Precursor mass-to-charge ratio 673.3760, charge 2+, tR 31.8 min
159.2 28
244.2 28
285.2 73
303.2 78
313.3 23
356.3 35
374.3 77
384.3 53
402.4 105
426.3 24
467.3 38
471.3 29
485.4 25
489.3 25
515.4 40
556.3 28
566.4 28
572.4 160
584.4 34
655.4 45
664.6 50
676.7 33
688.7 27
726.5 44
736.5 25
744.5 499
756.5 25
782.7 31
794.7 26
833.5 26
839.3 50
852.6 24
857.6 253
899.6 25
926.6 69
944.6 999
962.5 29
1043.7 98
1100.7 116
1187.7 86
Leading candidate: SASGVSLATGIVAGR
ID confidence: firm, 99%
Could also be: none
Molecular formula: C56H100N18O20; Monoisotopic mass: 1344.7361 Da; Error: +1.0 ppm; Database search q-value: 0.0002; Order taken from the database: S1-A2, G4-V5, A8-T9, I11-R15
Annotation:
159.2,b2
374.3,a5
384.3,b5-H2O
402.4,y4 or b5
471.3,b6-H2O
489.3,b6
515.4,y5
572.4,y6
584.4,b7-H2O
664.6,precursor-H2O(2+)
726.5,y8-H2O
744.5,y8
756.5,b9-H2O
857.6,y9
944.6,y10
1043.7,y11 or b12
1100.7,y12
1187.7,y13

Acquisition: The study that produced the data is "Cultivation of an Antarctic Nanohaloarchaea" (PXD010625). Sample conditions: run type: fraction series; organism: Candidatus Nanohaloarchaeum antarcticus with Halorubrum lacusprofundi (enrichment co-culture); material: cells (whole cell protein extract); extract: SDS-PAGE gel slice, in-gel trypsin digest; fraction: gel slice 52-95 kDa. Enzyme used for proteolysis: trypsin. Measured on Orbitrap Fusion Lumos. Fragment m/z values are accurate only to about 0.5.